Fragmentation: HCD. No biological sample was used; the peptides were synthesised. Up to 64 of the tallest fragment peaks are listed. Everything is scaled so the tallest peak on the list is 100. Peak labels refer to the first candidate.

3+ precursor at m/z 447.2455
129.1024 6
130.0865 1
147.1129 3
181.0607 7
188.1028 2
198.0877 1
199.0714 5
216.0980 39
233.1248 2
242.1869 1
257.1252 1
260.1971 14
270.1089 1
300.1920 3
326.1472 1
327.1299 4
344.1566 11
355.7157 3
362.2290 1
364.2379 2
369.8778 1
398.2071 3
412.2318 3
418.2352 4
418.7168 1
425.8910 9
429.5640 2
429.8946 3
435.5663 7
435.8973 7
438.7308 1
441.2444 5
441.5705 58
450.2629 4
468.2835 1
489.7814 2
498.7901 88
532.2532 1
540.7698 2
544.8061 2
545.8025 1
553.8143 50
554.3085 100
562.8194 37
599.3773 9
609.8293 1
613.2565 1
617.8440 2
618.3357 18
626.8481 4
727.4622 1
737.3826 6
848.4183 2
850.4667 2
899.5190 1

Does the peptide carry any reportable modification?
Nope.

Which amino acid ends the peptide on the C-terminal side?
That is lysine (K).

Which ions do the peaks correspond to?
147.1129 y1 | 260.1971 y2 | 599.3773 y5 | 300.1920 y5++ | 364.2379 y6++ | 899.5190 y8 | 450.2629 y8++ | 498.7901 y9++ | 562.8194 y10++ | 626.8481 y11++ | 418.2352 y11+++ | 216.0980 b2 | 344.1566 b3 | 613.2565 b6 | 540.7698 b10++ | 129.1024 y1-H2O | 130.0865 y1-NH3 | 242.1869 y2-H2O | 489.7814 y9-H2O++ | 553.8143 y10-H2O++ | 554.3085 y10-NH3++ | 617.8440 y11-H2O++ | 618.3357 y11-NH3++ | 198.0877 b2-H2O | 199.0714 b2-NH3 | 326.1472 b3-H2O | 327.1299 b3-NH3 | 532.2532 b10-NH3++ | 188.1028 a2 | 441.2444 precursor-H2O+++ | 441.5705 precursor-NH3+++ | 257.1252 internal-QQ | 270.1089 internal-PGD | 468.2835 internal-KPLE

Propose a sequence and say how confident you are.
SQQPGDKPLELK
Est. probability: 0.99